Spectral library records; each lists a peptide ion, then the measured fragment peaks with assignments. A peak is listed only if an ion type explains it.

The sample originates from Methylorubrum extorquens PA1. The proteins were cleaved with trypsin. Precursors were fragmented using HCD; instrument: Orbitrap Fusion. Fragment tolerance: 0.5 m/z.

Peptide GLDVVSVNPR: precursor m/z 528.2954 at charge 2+
(143.1 489) a2,
(171.2 236) b2,
(175.1 136) y1,
(255.2 112) y2-NH3,
(272.1 140) y2,
(286.1 705) b3,
(357.1 301) a4,
(385.1 175) b4,
(386.2 205) y3,
(485.2 262) y4,
(519.4 175) parent-H2O 2+,
(572.4 911) y5,
(573.4 143) y5 iso1,
(671.4 999) y6,
(672.5 344) y6 iso1,
(770.4 174) y7,
(885.5 286) y8
Certainty: 0.99

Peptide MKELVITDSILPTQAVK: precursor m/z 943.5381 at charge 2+
(129.2 447) y1-H2O,
(243.1 258) b2-NH3,
(260.1 270) b2,
(371.2 262) b3-H2O,
(389.1 460) b3,
(502.3 277) b4,
(573.5 267) a5,
(601.4 671) b5,
(643.5 949) y6,
(644.5 496) y6 iso1,
(714.5 532) b6,
(756.4 332) y7,
(870.8 280) b16 2+,
(1071.7 252) y10,
(1172.8 999) y11,
(1173.8 772) y11 iso1,
(1285.8 836) y12,
(1286.8 692) y12 iso1,
(1384.8 355) y13,
(1385.8 264) y13 iso1,
(1497.9 295) y14
Certainty: 0.99

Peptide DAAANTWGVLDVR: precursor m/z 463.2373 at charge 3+
(159.1 996) imm(W),
(175.1 165) y1,
(187.1 398) b2,
(257.2 95) y2-NH3,
(258.1 339) b3,
(274.2 999) y2,
(389.2 121) y3,
(473.3 145) y8 2+,
(502.3 194) y4,
(601.4 110) y5,
(658.5 710) y6,
(659.4 107) y6 iso1
Certainty: 0.99